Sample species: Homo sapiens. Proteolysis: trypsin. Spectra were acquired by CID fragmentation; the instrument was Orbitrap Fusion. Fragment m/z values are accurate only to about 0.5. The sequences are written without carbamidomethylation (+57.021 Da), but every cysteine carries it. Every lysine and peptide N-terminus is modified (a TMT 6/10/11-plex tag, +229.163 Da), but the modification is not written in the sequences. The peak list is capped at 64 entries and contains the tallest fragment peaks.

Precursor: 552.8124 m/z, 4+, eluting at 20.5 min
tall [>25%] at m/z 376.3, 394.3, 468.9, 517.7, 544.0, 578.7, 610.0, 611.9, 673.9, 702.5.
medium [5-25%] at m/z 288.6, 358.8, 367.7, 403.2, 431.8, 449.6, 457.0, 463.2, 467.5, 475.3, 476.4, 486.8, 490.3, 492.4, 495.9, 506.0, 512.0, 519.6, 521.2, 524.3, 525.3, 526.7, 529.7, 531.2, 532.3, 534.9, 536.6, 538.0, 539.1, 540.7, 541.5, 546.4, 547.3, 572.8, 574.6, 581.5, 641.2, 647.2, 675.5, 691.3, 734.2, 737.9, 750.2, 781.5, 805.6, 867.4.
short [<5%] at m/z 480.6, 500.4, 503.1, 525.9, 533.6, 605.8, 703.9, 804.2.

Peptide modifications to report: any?
Yes, the following: oxidation on M3.

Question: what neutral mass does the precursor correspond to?
Mass (neutral) 2207.220 Da, computed as (m/z − 1.00728) × 4.

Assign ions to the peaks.
* 376.3 = y1 +K
* 475.3 = y2 +V
* 546.4 = y3 +A
* 675.5 = y4 +E
* 610.0 = y7++ +GKE
* 673.9 = y8++ +Q
* 702.5 = y9++ +G
* 468.9 = y9+++
* 737.9 = y10++ +A
* 781.5 = y11++ +S
* 647.2 = b4
* 805.6 = b6 +SA
* 431.8 = b7++ +G
* 495.9 = b8++ +Q
* 524.3 = b9++ +G
* 867.4 = b13++
* 476.4 = y2 13C
* 547.3 = y3 13C

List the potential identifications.
AQM[+15.9949]ASAGQGKEEAVK
Estimated confidence: high

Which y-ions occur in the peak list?
y1, y2, y3, y4, y7, y8, y9, y10 and y11.

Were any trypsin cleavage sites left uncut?
It contains 1, located after K10.

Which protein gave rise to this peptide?
Myosin-14 (MYH14, Q7Z406), residues 1648 to 1662.

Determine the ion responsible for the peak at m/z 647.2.
You are looking at b4 at m/z 647.2, which corresponds to the first 4 residues (AQMA), charge 1+.